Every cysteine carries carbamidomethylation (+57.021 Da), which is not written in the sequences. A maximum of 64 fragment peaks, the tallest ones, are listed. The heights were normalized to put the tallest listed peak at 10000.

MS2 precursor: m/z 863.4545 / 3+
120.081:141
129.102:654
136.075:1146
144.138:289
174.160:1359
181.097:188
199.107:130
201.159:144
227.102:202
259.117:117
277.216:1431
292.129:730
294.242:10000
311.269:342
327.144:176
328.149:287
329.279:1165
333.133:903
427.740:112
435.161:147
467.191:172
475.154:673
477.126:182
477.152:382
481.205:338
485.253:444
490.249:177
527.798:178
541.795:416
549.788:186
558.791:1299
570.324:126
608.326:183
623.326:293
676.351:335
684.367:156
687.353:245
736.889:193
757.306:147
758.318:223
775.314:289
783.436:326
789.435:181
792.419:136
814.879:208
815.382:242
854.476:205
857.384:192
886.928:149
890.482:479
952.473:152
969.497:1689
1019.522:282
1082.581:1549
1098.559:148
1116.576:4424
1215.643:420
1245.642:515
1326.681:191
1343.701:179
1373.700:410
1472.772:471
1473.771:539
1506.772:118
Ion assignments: 676.351 is y6+ | 789.435 is y7+ | 890.482 is y8+ | 1019.522 is y9+ | 1116.576 is y10+ | 558.791 is y10++ | 1215.643 is y11+ | 608.326 is y11++ | 1343.701 is y12+ | 1506.772 is y13+ | 570.324 is b6+ | 684.367 is b8+ | 783.436 is b9+ | 854.476 is b10+ | 427.740 is b10++ | 969.497 is b11+ | 485.253 is b11++ | 1082.581 is b12+ | 541.795 is b12++ | 1245.642 is b13+ | 623.326 is b13++ | 1373.700 is b14+ | 687.353 is b14++ | 1472.772 is b15+ | 736.889 is b15++ | 129.102 is y1-H2O+ | 1098.559 is y10-H2O+ | 549.788 is y10-H2O++ | 1326.681 is y12-NH3+ | 952.473 is b11-NH3+ | 199.107 is int. PE-CO | 227.102 is int. PE | 292.129 is int. YQ | 328.149 is int. PET | 136.075 is imm(Y) | 1473.771 is b15+ isotope
Top hit: KGIEAAGGVADIYQVPETLSDDVLK (prob. 99%)
Mods: none
Bond coverage: 13 of 24
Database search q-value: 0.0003
Protein match: NAD(P)H quinone oxidoreductase PST3 (PST3, A0A1D8PT02)
Location: 25-49

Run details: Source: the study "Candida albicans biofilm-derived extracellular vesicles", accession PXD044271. Sample from Candida albicans. Experimental condition: strain: SC5314; material: biofilm-derived extracellular vesicles; medium: RPMI 1640 with HEPES; time: 48 h biofilm growth. Digested with trypsin. The measurements were made on Q Exactive HF.